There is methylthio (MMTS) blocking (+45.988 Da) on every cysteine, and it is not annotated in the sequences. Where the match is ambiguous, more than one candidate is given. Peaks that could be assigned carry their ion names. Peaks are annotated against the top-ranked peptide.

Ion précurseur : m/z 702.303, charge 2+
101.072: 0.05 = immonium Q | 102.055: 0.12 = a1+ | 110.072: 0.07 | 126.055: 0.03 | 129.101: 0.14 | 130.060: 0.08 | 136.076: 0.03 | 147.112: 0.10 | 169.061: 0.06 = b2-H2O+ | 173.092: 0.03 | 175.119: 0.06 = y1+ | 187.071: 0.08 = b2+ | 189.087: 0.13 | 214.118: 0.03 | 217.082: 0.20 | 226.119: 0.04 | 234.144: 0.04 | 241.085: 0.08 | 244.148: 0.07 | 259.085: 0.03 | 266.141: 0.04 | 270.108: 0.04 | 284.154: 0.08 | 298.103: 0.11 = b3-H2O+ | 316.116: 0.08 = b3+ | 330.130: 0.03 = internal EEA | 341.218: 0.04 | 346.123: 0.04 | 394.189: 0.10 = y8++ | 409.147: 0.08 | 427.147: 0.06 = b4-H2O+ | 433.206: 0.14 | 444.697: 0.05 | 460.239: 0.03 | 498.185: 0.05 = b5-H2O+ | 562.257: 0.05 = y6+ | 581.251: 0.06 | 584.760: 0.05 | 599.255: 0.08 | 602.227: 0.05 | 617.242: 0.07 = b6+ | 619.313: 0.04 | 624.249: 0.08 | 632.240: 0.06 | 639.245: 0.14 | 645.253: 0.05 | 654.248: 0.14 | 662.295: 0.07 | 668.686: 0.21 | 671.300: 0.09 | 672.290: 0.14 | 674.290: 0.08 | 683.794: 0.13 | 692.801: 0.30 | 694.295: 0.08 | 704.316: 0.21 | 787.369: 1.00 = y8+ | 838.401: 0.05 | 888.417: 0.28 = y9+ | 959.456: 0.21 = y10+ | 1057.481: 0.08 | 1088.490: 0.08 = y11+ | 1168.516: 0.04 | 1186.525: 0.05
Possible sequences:
  EGEEATPQEGGGSR | confident
Mods: none | Elemental formula: C54H86N18O26 | Theoretical neutral mass: 1402.5961 Da | Explained intensity: 39% | Backbone bonds with an ion: 7 of 13 | Neutral mass: 1402.591 Da | Residues whose order the peaks leave open: E1-G2, P7-Q8, E9-S13

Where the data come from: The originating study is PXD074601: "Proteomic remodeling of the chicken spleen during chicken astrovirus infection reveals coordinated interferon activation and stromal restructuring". The biological material was derived from Gallus gallus. The study asks how chicken astrovirus infection, linked to white chick syndrome, changes the spleen proteome. Twenty-one-day-old specific-pathogen-free White Leghorn chickens were orally infected with the virus or given PBS, and spleens taken 4 days later were compared by label-free quantitative proteomics and integrated with earlier RNA-seq data. Conditions of this sample: strain: specific-pathogen-free White Leghorn; material: spleen; time: 4 days post-infection. Proteins were cut into peptides with trypsin. The instrument in this experiment was Q Exactive.